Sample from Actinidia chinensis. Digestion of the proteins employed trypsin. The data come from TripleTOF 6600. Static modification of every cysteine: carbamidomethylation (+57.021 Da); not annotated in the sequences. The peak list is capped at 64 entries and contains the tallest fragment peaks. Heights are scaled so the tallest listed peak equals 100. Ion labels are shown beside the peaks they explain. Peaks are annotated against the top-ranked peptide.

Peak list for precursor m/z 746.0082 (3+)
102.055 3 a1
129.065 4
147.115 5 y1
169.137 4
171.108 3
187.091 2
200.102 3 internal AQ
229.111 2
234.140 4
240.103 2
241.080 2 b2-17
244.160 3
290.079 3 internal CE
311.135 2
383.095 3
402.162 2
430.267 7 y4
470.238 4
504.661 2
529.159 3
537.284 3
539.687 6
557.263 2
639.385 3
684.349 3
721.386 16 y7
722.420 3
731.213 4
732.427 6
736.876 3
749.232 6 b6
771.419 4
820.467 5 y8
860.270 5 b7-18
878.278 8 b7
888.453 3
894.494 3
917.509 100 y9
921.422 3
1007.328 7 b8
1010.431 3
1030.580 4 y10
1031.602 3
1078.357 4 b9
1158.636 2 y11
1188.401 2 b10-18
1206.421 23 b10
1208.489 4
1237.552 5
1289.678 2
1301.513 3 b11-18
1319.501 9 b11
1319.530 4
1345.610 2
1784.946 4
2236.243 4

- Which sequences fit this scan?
  EQCESDEEAQIPVGSFPVSK, 99%

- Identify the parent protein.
  Alpha carbonic anhydrase (CEY00_Acc08407, A0A2R6R7P3), residues 176 to 195.

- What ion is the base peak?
  The identity of the m/z 917.509 peak is y9: the last 9 residues (PVGSFPVSK), charge 1+.

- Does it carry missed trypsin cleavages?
  Missed cleavages: none.